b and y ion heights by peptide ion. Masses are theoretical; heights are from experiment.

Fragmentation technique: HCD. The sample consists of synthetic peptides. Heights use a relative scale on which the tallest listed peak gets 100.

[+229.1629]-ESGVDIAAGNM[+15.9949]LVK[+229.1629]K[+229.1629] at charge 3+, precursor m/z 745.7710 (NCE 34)
359.213; 30 (b1)
367.270; 9 (y2 2+)
376.276; 43 (y1)
416.805; 12 (y3 2+)
446.245; 10 (b2)
473.347; 15 (y4 2+)
503.266; 9 (b3)
546.864; 6 (y5 2+)
602.335; 15 (b4)
603.886; 3 (y6 2+)
632.397; 11 (y7 2+)
667.915; 10 (y8 2+)
703.434; 10 (y9 2+)
717.362; 100 (b5)
733.534; 36 (y2)
759.976; 16 (y10 2+)
830.446; 26 (b6)
832.602; 19 (y3)
895.534; 4 (y13 2+)
901.483; 27 (b7)
930.519; 9 (b14 2+)
939.050; 8 (y14 2+)
945.686; 11 (y4)
972.520; 17 (b8)
1029.541; 5 (b9)
1143.584; 5 (b10)

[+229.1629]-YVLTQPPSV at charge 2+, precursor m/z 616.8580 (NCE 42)
118.086; 3 (y1)
205.118; 17 (y2)
302.171; 72 (y3)
393.234; 70 (b1)
399.224; 100 (y4)
492.302; 92 (b2)
605.386; 67 (b3)
706.434; 35 (b4)
834.492; 16 (b5)

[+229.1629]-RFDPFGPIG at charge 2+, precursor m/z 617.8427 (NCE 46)
189.123; 13 (y2)
286.176; 23 (y3)
343.198; 6 (y4)
373.213; 26 (b4 2+)
386.271; 35 (b1)
446.748; 13 (b5 2+)
475.258; 23 (b6 2+)
523.785; 10 (b7 2+)
533.340; 13 (b2)
648.367; 100 (b3)
745.419; 6 (b4)
892.488; 6 (b5)
949.509; 19 (b6)

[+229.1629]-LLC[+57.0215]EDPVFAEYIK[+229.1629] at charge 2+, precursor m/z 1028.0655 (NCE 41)
343.254; 72 (b1)
376.276; 60 (y1)
456.338; 36 (b2)
489.360; 24 (y2)
616.369; 21 (b3)
652.423; 26 (y3)
745.412; 18 (b4)
781.466; 13 (y4)
852.503; 14 (y5)
860.439; 100 (b5)
957.491; 11 (b6)
999.571; 13 (y6)
1056.560; 17 (b7)
1098.640; 2 (y7)
1195.692; 20 (y8)
1203.628; 9 (b8)
1274.665; 4 (b9)
1403.708; 5 (b10)
1566.771; 2 (b11)

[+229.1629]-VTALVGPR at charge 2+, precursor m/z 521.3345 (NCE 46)
175.119; 28 (y1)
271.176; 1 (y5 2+)
272.172; 12 (y2)
329.193; 17 (y3)
329.239; 26 (b1)
428.262; 10 (y4)
430.286; 40 (b2)
501.323; 100 (b3)
541.346; 6 (y5)
612.383; 9 (y6)
614.407; 66 (b4)
713.430; 24 (y7)
770.497; 6 (b6)

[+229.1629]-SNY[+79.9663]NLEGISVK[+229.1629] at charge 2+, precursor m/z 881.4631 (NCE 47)
317.202; 68 (b1)
376.276; 100 (y1)
431.245; 71 (b2)
475.344; 28 (y2)
562.376; 45 (y3)
674.275; 23 (b3)
675.460; 6 (y4)
732.482; 18 (y5)
788.318; 55 (b4)
861.524; 5 (y6)
901.402; 13 (b5)
974.608; 3 (y7)
1030.444; 12 (b6)
1087.466; 11 (b7)

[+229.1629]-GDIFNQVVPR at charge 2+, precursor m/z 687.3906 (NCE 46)
175.119; 30 (y1)
272.172; 35 (y2)
287.192; 7 (b1)
371.240; 7 (y3)
402.219; 100 (b2)
470.309; 5 (y4)
515.303; 77 (b3)
598.367; 3 (y5)
662.371; 45 (b4)
712.410; 3 (y6)
776.414; 43 (b5)
859.478; 5 (y7)
904.473; 20 (b6)
972.562; 9 (y8)
1003.541; 2 (b7)
1087.589; 1 (y9)

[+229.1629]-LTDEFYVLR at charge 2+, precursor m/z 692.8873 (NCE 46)
175.119; 100 (y1)
288.203; 14 (y2)
343.254; 28 (b1)
387.271; 6 (y3)
444.302; 9 (b2)
550.335; 7 (y4)
559.329; 74 (b3)
688.371; 96 (b4)
697.403; 18 (y5)
826.446; 30 (y6)
835.440; 54 (b5)
941.473; 5 (y7)
998.503; 13 (b6)
1042.520; 4 (y8)

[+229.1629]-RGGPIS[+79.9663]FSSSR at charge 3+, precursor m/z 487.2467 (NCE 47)
175.119; 100 (y1)
193.639; 26 (b1 2+)
222.150; 14 (b2 2+)
250.661; 52 (b3 2+)
262.151; 19 (y2)
299.187; 92 (b4 2+)
349.183; 32 (y3)
355.729; 20 (b5 2+)
386.271; 8 (b1)
436.215; 94 (y4)
443.293; 5 (b2)
500.314; 15 (b3)
583.283; 31 (y5)
597.367; 11 (b4)
710.451; 5 (b5)

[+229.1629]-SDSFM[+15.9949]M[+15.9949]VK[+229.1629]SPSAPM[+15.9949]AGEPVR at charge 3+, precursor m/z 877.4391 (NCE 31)
175.119; 67 (y1)
371.240; 100 (y3)
432.229; 100 (b2)
708.867; 67 (b8 2+)
752.383; 67 (b9 2+)
786.424; 33 (y13 2+)
872.429; 100 (y8)
1127.551; 67 (y11)
1214.583; 33 (y12)

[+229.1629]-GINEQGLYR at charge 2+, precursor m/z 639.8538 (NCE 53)
175.119; 92 (y1)
287.192; 100 (b1)
338.182; 15 (y2)
383.198; 2 (y6 2+)
400.276; 64 (b2)
440.220; 2 (y7 2+)
451.266; 3 (y3)
508.288; 7 (y4)
514.319; 79 (b3)
636.346; 6 (y5)
643.361; 38 (b4)
771.420; 13 (b5)
828.441; 8 (b6)

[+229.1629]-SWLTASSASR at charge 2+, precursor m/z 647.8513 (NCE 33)
175.119; 92 (y1)
262.151; 9 (y2)
317.202; 100 (b1)
333.188; 7 (y3)
420.220; 13 (y4)
503.282; 69 (b2)
507.252; 15 (y5)
578.289; 29 (y6)
616.366; 72 (b3)
679.337; 76 (y7)
717.413; 46 (b4)
788.450; 41 (b5)
792.421; 49 (y8)
875.482; 29 (b6)
962.514; 20 (b7)
978.500; 54 (y9)
1033.552; 21 (b8)
1120.584; 28 (b9)

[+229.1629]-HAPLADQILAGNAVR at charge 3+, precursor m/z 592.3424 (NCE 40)
175.119; 23 (y1)
184.118; 1 (b1 2+)
219.637; 7 (b2 2+)
268.163; 33 (b3 2+)
274.187; 3 (y2)
324.705; 36 (b4 2+)
345.224; 3 (y3)
360.224; 16 (b5 2+)
367.229; 36 (b1)
417.737; 37 (b6 2+)
438.266; 100 (b2)
459.267; 4 (y4)
481.766; 12 (b7 2+)
516.289; 31 (y5)
535.319; 4 (b3)
538.309; 1 (b8 2+)
587.326; 53 (y6)
648.403; 19 (b4)
700.410; 64 (y7)
719.440; 10 (b5)
813.494; 16 (y8)
834.467; 28 (b6)
941.553; 4 (y9)
962.526; 13 (b7)
1056.580; 3 (y10)
1127.617; 1 (y11)